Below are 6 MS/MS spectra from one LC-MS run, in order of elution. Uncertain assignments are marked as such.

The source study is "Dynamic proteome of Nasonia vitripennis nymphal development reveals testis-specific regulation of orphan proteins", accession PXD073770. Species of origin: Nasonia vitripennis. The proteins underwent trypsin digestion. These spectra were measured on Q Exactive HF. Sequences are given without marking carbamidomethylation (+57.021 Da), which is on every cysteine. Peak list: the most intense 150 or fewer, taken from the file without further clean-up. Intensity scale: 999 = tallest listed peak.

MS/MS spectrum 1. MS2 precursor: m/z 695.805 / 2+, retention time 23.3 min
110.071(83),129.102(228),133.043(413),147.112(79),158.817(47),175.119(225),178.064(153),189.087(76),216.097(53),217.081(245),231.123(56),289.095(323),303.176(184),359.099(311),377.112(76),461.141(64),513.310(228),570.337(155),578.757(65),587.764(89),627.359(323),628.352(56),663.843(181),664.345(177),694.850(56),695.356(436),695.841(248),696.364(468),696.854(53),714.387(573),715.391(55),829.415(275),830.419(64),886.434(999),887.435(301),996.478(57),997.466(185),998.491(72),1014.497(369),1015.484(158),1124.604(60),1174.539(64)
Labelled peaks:
C(cam) immonium	133.043
y1	175.119
a2	189.087
b2	217.081
CQ internal	289.095
y2	303.176
b3-H2O	359.099
b3	377.112
CQGD internal	461.141
y4	513.310
y5	570.337
y11-H2O 2+	578.757
y11 2+	587.764
y6	627.359
y7	714.387
y7 iso1	715.391
y8	829.415
y8 iso1	830.419
y9	886.434
y9 iso1	887.435
y10-H2O	996.478
y10-NH3	997.466
y10	1014.497
y11	1174.539
Assignment: DTCQGDSGGPLQR
Match confidence: 99%
Close rivals: none
Observed mass: 1389.595 Da

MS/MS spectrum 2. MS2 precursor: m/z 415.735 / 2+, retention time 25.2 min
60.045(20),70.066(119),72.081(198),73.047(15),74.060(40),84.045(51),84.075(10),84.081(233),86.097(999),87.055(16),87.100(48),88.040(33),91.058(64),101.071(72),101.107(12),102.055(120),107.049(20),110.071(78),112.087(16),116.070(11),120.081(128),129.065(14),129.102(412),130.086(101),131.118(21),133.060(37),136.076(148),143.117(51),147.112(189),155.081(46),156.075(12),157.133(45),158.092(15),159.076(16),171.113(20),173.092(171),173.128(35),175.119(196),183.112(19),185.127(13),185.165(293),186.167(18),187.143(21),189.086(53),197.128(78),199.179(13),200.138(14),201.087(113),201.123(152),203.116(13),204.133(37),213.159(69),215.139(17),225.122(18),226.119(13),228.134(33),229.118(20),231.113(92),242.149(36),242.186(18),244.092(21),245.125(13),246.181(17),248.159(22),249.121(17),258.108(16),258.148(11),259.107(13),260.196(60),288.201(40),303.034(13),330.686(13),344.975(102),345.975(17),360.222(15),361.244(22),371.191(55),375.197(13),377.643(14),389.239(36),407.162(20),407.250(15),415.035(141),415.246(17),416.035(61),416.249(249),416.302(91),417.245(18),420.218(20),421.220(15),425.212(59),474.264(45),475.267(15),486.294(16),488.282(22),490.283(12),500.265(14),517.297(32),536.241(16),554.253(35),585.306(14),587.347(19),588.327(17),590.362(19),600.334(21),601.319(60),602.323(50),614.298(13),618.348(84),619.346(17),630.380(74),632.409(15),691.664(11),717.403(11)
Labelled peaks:
E-H2O immonium	84.045
K-NH3 immonium	84.081
L/I immonium	86.097
L/I immonium iso1	87.100
Q immonium	101.071
K immonium	101.107
E immonium	102.055
y1-H2O	129.102
y1-NH3	130.086
y1	147.112
a2	173.092
b2	201.087
y2-H2O	242.186
y2	260.196
EIQ internal	371.191
y3	389.239
y4	517.297
y5	630.380
Assignment: AEIQELK
Match confidence: 50%
Close rivals: AELQELK (50%)
These differ only by I and L, which have the same mass.
Observed mass: 829.455 Da

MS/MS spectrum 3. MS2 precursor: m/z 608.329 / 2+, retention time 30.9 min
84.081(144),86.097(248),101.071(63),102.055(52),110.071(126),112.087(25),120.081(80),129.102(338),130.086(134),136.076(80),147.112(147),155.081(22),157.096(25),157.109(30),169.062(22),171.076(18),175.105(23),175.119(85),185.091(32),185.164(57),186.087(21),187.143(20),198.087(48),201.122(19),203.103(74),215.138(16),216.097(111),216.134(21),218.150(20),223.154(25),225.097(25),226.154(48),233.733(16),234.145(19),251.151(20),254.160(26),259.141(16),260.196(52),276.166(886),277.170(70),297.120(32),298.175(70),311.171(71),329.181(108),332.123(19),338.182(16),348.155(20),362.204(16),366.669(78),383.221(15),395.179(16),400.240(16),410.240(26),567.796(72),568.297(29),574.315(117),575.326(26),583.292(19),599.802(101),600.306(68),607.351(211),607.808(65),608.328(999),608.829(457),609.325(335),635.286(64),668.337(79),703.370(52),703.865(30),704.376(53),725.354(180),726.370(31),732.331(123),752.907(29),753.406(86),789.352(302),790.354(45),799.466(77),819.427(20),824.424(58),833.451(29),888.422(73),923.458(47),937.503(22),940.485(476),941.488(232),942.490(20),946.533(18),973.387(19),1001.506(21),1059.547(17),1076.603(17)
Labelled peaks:
E immonium	102.055
R-NH3 immonium	112.087
F immonium	120.081
y1-H2O	157.109
y1	175.119
b2	254.160
y2-NH3	259.141
y2	276.166
y2 iso1	277.170
precursor 2+	608.328
precursor 2+ iso1	608.829
y7	833.451
b8-NH3	923.458
b8	940.485
b8 iso1	941.488
b8 iso2	942.490
y9	1059.547
Assignment: RPEPVFVDTR
Match confidence: 95%
Close rivals: none
Protein's organism: Nasonia vitripennis
Observed mass: 1214.643 Da
Probable second peptide in the scan: QSLVGPPESM(+15.99)R/2 at m/z 608.80, with b2 216.097, b3 329.181, y6 732.331, y7 789.352, y8 888.422, y9 1001.506

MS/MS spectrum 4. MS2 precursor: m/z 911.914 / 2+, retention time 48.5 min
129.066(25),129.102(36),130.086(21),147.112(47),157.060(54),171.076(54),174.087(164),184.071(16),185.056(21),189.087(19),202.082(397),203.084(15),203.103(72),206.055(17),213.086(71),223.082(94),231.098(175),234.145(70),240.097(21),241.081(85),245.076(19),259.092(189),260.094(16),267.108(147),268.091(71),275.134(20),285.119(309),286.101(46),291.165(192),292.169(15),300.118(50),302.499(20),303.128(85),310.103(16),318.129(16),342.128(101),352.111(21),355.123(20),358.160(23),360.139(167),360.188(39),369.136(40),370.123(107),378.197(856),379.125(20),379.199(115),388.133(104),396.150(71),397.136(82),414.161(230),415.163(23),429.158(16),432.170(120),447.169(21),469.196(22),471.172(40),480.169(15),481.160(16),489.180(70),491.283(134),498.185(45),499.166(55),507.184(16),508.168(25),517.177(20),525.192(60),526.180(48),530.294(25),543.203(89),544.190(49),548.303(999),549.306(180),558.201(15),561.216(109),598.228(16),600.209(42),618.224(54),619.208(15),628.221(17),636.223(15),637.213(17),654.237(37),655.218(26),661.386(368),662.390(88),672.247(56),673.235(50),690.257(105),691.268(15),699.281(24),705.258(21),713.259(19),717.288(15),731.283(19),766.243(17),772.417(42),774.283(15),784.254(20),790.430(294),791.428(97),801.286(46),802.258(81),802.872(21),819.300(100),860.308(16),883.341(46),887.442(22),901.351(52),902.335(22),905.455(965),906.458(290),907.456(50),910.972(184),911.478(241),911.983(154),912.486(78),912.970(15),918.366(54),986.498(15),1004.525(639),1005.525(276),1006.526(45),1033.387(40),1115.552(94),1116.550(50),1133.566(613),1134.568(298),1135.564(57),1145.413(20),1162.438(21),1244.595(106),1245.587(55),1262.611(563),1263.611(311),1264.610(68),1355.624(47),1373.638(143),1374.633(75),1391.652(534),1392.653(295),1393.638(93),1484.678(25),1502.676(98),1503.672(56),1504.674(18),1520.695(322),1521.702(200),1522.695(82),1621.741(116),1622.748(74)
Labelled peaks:
y1-H2O	129.102
y1-NH3	130.086
y1	147.112
ST-H2O internal	171.076
a2	174.087
b2-H2O	184.071
b2-NH3	185.056
ST internal	189.087
b2	202.082
b2 iso1	203.084
TE-CO internal	203.103
TE-H2O internal	213.086
TE internal	231.098
y2	234.145
EE-H2O internal	241.081
DE internal	245.076
EE internal	259.092
EE internal iso1	260.094
a3	275.134
b3-H2O	285.119
b3-NH3	286.101
y3	291.165
y3 iso1	292.169
STE-H2O internal	300.118
b3	303.128
STE internal	318.129
TEE-H2O internal	342.128
EEV internal	358.160
TEE internal	360.139
y4-H2O	360.188
EEE-H2O internal	370.123
y4	378.197
y4 iso1	379.199
EEE internal	388.133
b4-H2O	414.161
b4-H2O iso1	415.163
b4	432.170
STEE internal	447.169
TEEE internal	489.180
y5	491.283
EEEE internal	517.177
y6-H2O	530.294
b5-H2O	543.203
b5-NH3	544.190
y6	548.303
y6 iso1	549.306
b5	561.216
y7	661.386
y7 iso1	662.390
b6-H2O	672.247
b6-NH3	673.235
b6	690.257
y8-H2O	772.417
y8	790.430
y8 iso1	791.428
b7-H2O	801.286
b7	819.300
y9-H2O	887.442
y9	905.455
y9 iso1	906.458
y9 iso2	907.456
b8	918.366
y10	1004.525
y10 iso1	1005.525
y10 iso2	1006.526
b9	1033.387
y11-H2O	1115.552
y11-H2O iso1	1116.550
y11	1133.566
y11 iso1	1134.568
y11 iso2	1135.564
b10-NH3	1145.413
b10	1162.438
y12-H2O	1244.595
y12-H2O iso1	1245.587
y12	1262.611
y12 iso1	1263.611
y12 iso2	1264.610
y13-H2O	1373.638
y13-H2O iso1	1374.633
y13	1391.652
y13 iso1	1392.653
y14-H2O	1502.676
y14-H2O iso1	1503.672
y14-H2O iso2	1504.674
y14	1520.695
y14 iso1	1521.702
y14 iso2	1522.695
y15	1621.741
y15 iso1	1622.748
Assignment: NSTEEEEVDEIGISGSK
Match confidence: 99%
Close rivals: none
Protein's organism: Nasonia vitripennis
Observed mass: 1821.813 Da

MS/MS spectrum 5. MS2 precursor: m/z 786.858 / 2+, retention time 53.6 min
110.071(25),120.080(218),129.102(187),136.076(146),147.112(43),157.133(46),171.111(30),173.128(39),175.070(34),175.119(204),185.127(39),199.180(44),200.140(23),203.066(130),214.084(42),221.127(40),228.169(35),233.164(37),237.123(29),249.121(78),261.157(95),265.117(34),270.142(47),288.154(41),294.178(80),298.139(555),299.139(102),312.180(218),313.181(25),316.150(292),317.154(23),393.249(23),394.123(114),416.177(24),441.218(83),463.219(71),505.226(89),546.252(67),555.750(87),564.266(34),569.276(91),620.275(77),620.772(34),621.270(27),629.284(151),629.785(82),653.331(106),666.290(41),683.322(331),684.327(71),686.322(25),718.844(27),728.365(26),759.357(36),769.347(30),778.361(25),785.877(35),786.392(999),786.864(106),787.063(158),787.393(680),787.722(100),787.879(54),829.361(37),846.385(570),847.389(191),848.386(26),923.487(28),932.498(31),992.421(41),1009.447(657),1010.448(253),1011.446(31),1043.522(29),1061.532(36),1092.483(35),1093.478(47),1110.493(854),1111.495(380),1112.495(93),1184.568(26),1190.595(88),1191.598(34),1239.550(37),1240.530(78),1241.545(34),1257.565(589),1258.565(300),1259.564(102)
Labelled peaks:
H immonium	110.071
F immonium	120.080
Y immonium	136.076
a2	175.070
y1	175.119
b2	203.066
FT-CO internal	221.127
TY-CO internal	237.123
FT internal	249.121
TY internal	265.117
a3	288.154
b3-H2O	298.139
b3-H2O iso1	299.139
y2	312.180
y2 iso1	313.181
b3	316.150
b3 iso1	317.154
y3	441.218
b4	463.219
y7 2+	505.226
b5-H2O	546.252
y8 2+	555.750
b5	564.266
y4	569.276
y9-H2O 2+	620.275
y9-H2O 2+ iso1	620.772
y9-H2O 2+ iso2	621.270
y9 2+	629.284
y9 2+ iso1	629.785
y5-NH3	666.290
y5	683.322
y5 iso1	684.327
y6-NH3	829.361
y6	846.385
y6 iso1	847.389
y6 iso2	848.386
y7-NH3	992.421
y7	1009.447
y7 iso1	1010.448
y7 iso2	1011.446
y8-H2O	1092.483
y8-NH3	1093.478
y8	1110.493
y8 iso1	1111.495
y8 iso2	1112.495
y9-H2O	1239.550
y9-NH3	1240.530
y9	1257.565
y9 iso1	1258.565
y9 iso2	1259.564
Assignment: DSIFTYYNQEHR
Match confidence: 99%
Close rivals: none
Protein's organism: Nasonia vitripennis
Observed mass: 1571.701 Da

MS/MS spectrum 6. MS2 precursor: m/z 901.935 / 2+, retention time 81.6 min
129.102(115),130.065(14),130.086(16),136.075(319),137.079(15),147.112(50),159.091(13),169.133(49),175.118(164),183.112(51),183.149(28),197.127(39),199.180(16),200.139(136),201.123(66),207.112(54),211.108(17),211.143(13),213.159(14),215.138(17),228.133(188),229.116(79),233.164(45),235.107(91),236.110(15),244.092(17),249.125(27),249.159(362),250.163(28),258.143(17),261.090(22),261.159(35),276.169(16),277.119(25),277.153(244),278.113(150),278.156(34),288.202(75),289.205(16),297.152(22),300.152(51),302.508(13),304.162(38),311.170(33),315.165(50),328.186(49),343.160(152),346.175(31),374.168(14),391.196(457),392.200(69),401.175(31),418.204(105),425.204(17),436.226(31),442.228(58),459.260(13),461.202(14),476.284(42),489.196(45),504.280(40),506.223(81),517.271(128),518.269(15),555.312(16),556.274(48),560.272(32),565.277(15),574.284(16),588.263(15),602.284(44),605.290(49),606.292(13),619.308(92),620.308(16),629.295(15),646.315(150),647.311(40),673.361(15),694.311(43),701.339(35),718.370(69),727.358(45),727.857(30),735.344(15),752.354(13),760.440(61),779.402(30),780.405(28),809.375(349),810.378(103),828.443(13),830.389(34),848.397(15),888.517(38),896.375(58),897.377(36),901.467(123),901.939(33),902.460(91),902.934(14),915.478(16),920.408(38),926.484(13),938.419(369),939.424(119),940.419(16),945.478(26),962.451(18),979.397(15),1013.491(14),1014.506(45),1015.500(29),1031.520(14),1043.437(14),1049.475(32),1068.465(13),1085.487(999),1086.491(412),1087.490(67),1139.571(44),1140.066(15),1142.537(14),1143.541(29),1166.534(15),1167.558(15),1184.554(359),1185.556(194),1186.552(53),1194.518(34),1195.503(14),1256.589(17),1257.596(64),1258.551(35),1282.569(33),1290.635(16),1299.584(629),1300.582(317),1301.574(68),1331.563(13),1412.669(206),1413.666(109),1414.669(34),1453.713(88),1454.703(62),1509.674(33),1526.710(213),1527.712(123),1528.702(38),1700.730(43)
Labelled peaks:
Y immonium	136.075
Y immonium iso1	137.079
y1	175.118
NL-CO internal	200.139
LD-CO internal	201.123
NL internal	228.133
LD internal	229.116
NE internal	244.092
a2	249.159
a2 iso1	250.163
FE internal	277.119
b2	277.153
YN internal	278.113
b2 iso1	278.156
y2	304.162
LDV internal	328.186
NLD internal	343.160
b3-NH3	374.168
b3	391.196
b3 iso1	392.200
y3-NH3	401.175
y3	418.204
NLDV internal	442.228
y7-NH3 2+	461.202
a4	476.284
b4	504.280
YNLD internal	506.223
y4	517.271
b5-NH3	602.284
b5	619.308
b5 iso1	620.308
y5	646.315
b6	718.370
y6	809.375
y6 iso1	810.378
y7-H2O	920.408
y7	938.419
y7 iso1	939.424
y7 iso2	940.419
y8-NH3	1068.465
y8	1085.487
y8 iso1	1086.491
y8 iso2	1087.490
y9-H2O	1166.534
y9	1184.554
y9 iso1	1185.556
y9 iso2	1186.552
y10	1299.584
y10 iso1	1300.582
y10 iso2	1301.574
y11	1412.669
y11 iso1	1413.666
y11 iso2	1414.669
y12-NH3	1509.674
y12	1526.710
y12 iso1	1527.712
Assignment: LYNLDVFEYEVNER
Match confidence: 99%
Close rivals: none
Protein's organism: Nasonia vitripennis
Observed mass: 1801.855 Da